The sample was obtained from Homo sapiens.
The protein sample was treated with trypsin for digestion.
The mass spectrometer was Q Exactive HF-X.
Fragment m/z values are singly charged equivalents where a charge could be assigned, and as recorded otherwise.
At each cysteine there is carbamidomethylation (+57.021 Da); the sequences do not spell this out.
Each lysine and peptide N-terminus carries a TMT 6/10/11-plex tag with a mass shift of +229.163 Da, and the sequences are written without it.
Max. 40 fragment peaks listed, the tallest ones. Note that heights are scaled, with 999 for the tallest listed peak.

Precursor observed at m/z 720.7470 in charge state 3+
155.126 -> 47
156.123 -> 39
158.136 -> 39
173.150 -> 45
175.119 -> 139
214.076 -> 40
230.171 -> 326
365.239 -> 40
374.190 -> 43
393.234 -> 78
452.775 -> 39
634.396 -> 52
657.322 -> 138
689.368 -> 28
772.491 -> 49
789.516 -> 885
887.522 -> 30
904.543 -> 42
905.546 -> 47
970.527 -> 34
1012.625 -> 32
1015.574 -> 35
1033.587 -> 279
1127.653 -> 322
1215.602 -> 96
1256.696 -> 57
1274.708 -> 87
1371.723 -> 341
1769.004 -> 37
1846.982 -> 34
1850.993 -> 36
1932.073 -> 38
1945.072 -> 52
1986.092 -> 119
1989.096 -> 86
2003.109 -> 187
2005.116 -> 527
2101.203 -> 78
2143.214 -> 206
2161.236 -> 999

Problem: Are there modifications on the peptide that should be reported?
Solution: Yes. The peptide carries the following: deamidation on N7.

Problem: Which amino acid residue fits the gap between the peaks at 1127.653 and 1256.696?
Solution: Here the gap is 129.043, a match for glutamate (E) with its residue mass of 129.043.

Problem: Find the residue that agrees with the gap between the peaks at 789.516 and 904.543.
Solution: The step is 115.027; asparagine (N) with deamidation has residue mass 115.027 and matches it.

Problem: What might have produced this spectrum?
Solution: YYKVDEN[Deamidated]GKISR, 0.99

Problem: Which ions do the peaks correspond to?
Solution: y1+ = 175.119, cleaved tag = 230.171, a1+ = 365.239, b1+ = 393.234, y6++ = 452.775, y5-NH3+ = 772.491, y5+ = 789.516, y6-NH3+ = 887.522, y6+ = 904.543, y6+ iso1 = 905.546, b4+ = 1012.625, y7-H2O+ = 1015.574, y7+ = 1033.587, b5+ = 1127.653, b6+ = 1256.696, b7+ = 1371.723

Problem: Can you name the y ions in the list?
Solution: y1, y5, y6 and y7.

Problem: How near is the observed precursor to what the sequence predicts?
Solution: We calculate m/z 720.7471, so the error is -0.2 ppm.

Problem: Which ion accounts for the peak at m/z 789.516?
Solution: m/z: 789.516 | Ion: y5+ | Description: the last 5 residues (GKISR), charge 1+